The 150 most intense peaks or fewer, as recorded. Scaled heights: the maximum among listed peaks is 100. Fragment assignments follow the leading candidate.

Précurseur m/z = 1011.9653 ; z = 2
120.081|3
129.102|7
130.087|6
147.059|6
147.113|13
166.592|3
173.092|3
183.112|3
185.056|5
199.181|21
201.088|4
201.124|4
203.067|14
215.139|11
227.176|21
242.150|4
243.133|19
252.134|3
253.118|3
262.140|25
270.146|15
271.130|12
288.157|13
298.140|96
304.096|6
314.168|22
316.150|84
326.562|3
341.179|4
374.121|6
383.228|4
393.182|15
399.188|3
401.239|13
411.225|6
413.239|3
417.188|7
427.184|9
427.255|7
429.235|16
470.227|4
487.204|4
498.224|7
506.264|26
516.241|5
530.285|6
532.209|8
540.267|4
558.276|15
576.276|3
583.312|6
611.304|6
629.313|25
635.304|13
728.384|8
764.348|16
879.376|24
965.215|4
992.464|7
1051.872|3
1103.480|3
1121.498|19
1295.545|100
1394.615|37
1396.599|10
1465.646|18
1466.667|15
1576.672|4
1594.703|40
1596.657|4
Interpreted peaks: y1 = 147.113, y2 = 262.140, y3 = 393.182, y4 = 506.264, y5 = 635.304, y6 = 764.348, y7 = 879.376, y8 = 992.464, y9 = 1121.498, y10 = 1295.545, y11 = 1394.615, y12 = 1465.646, y13 = 1594.703, b2 = 203.067, b3 = 316.150, b4 = 429.235, b5 = 558.276, b6 = 629.313, b7 = 728.384, y1-18 = 129.102, y1-17 = 130.087, y9-18 = 1103.480, y13-18 = 1576.672, b2-18 = 185.056, b3-18 = 298.140, b4-18 = 411.225, b5-18 = 540.267, b6-18 = 611.304, a3 = 288.157, a4 = 401.239, a5 = 530.285, int EA-28 = 173.092, int SL-18 = 183.112, int LI-28 = 199.181, int EA = 201.088, int SL = 201.124, int IE-28 = 215.139, int LI = 227.176, int IE = 243.133, int C[+71.0371]E = 304.096, int IEA = 314.168, int DEE = 374.121, int IEAV = 413.239, int LIEA = 427.255, int ELDE = 487.204, int C[+71.0371]ELD = 532.209
Putative peptide: N[+0.9840]SLIEAVC[+71.0371]ELDEELMDK - 90%
Organism: Bacillus subtilis | Neutral mass: 2021.916 Da

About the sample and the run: Species sampled: Bacillus subtilis subsp. subtilis str. 168. Enzyme used for proteolysis: trypsin. For these measurements the instrument was Q Exactive.